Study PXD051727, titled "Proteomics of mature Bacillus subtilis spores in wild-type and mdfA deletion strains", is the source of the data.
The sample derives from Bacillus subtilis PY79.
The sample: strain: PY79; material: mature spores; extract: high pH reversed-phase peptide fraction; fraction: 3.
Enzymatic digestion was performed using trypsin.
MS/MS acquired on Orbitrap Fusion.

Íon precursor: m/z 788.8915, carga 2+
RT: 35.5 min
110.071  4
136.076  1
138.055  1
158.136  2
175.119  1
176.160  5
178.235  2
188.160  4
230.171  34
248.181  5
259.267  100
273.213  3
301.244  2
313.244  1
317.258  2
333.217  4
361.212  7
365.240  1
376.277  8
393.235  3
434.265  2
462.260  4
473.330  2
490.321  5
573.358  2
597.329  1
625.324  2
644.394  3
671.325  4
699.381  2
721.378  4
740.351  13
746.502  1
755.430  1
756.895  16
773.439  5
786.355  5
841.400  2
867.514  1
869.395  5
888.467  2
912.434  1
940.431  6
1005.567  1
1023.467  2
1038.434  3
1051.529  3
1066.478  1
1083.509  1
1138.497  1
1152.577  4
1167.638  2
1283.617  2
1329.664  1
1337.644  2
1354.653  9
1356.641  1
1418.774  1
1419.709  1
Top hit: [TMT6plex]-MTYDEAM[Oxidation]NK[TMT6plex]
Match confidence: near certain, 99%
Other candidates: none
Elemental formula: C61[13C]8H111N13[15N]2O22S2; Monoisotopic mass: 1575.7679 Da; Precursor error: +0.4 ppm; From protein: Aspartate--tRNA(Asp/Asn) ligase (aspS, O32038); Protein positions: 277-285; Species: Bacillus subtilis
Marked peaks: 376.277: y1; 490.321: y2; 361.212: b1; 462.260: b2; 625.324: b3; 740.351: b4; 869.395: b5; 940.431: b6; 573.358: y3-CH4SO; 644.394: y4-CH4SO; 773.439: y5-CH4SO; 888.467: y6-CH4SO; 1051.529: y7-CH4SO; 1152.577: y8-CH4SO; 1023.467: b7-CH4SO; 333.217: a1; 434.265: a2; 597.329: a3; 841.400: a5; 912.434: a6; 756.895: precursor-CH4SO^2; 136.076: Imm-Y; 230.171: intact tag